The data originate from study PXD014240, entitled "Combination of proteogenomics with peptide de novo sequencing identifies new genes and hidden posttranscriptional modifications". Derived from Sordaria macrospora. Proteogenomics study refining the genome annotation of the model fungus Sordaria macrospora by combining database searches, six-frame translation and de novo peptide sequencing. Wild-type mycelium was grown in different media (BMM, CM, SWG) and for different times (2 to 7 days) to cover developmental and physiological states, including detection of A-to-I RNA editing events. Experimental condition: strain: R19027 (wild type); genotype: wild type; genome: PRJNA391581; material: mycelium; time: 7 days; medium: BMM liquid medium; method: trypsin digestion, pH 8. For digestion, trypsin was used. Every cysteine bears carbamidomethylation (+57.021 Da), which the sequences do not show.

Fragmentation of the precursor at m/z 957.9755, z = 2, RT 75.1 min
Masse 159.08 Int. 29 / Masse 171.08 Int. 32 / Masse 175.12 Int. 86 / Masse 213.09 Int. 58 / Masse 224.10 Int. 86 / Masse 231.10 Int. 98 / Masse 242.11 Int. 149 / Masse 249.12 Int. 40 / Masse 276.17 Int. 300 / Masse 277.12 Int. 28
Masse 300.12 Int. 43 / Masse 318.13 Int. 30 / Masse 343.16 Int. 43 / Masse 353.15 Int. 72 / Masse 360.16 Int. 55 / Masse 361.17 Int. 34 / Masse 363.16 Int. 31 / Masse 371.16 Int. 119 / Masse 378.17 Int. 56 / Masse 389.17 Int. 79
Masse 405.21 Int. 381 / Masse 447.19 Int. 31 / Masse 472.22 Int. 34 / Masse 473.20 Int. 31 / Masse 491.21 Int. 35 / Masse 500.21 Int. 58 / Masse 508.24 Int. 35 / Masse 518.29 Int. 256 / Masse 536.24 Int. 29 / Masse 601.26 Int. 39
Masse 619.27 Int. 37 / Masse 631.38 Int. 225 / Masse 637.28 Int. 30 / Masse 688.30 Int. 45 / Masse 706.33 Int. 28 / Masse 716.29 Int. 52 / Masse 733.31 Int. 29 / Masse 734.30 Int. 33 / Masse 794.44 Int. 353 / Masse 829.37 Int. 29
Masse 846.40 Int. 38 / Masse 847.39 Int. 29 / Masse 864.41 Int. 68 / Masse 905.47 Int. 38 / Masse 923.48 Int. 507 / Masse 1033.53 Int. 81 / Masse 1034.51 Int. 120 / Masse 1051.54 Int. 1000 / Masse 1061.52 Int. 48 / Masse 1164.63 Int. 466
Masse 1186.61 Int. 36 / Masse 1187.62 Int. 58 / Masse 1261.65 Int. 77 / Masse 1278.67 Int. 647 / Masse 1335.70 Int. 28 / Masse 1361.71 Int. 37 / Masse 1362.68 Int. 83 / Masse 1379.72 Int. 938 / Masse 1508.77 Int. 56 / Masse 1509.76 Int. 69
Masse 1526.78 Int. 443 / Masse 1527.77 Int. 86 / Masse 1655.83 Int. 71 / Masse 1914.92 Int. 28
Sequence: ASTEFTNLQEYLIETR
Match confidence: 0.99
Other candidates: none
Calculated mass: 1913.9371 Da
Protein's organism: Sordaria macrospora
Fragment assignments: 159.08 b2; 175.12 y1; 213.09 internal TE-H2O; 231.10 internal TE; 242.11 b3-H2O; 249.12 internal FT; 276.17 y2; 277.12 internal EF; 300.12 internal STE-H2O; 318.13 internal STE; 360.16 internal TEF-H2O; 361.17 a4; 363.16 internal FTN; 371.16 b4-H2O; 378.17 internal TEF; 389.17 b4; 405.21 y3; 508.24 a5; 518.29 y4; 536.24 b5; 619.27 b6-H2O; 631.38 y5; 637.28 b6; 733.31 b7-H2O; 734.30 b7-NH3; 794.44 y6; 846.40 b8-H2O; 847.39 b8-NH3; 864.41 b8; 905.47 y7-H2O; 923.48 y7; 1033.53 y8-H2O; 1034.51 y8-NH3; 1051.54 y8; 1164.63 y9; 1261.65 y10-NH3; 1278.67 y10; 1361.71 y11-H2O; 1362.68 y11-NH3; 1379.72 y11; 1508.77 y12-H2O; 1509.76 y12-NH3; 1526.78 y12; 1655.83 y13